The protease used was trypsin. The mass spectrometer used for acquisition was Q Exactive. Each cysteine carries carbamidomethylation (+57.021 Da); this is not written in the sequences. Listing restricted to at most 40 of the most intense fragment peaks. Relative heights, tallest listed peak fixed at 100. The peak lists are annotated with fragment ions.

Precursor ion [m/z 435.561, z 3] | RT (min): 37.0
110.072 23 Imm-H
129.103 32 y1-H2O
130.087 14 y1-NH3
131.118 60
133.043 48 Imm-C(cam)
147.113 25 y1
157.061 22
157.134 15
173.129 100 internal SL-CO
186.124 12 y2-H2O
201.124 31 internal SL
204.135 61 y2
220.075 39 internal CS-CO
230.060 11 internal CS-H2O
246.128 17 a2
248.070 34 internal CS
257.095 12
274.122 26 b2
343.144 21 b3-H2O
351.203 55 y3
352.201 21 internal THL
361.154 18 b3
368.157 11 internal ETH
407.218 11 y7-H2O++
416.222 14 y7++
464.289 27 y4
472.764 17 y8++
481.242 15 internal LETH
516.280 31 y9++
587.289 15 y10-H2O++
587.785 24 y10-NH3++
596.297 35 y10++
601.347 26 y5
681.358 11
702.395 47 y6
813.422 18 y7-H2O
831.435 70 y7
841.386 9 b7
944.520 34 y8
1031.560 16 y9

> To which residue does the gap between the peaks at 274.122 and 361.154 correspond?
The residue mass of serine (S) is 87.032, which matches the gap of 87.032.

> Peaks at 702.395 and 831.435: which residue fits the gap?
The match is glutamate (E): gap 129.040, residue mass 129.043.

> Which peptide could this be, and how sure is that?
1. ICSLETHLFGK [very likely, 85%]
2. ICSLETHIFGK [long shot, 15%]
The sequence fits with Ile and with Leu.

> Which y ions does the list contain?
y1, y2, y3, y4, y5, y6, y7, y8, y9 and y10.

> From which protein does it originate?
PAS domain-containing protein (GPY51_04660, A0A6L9JK90), residues 83 to 93; it is shared, with other genes numbering 2.

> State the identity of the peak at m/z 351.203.
m/z 351.203 is identified as y3, representing the last 3 residues (FGK), charge 1+.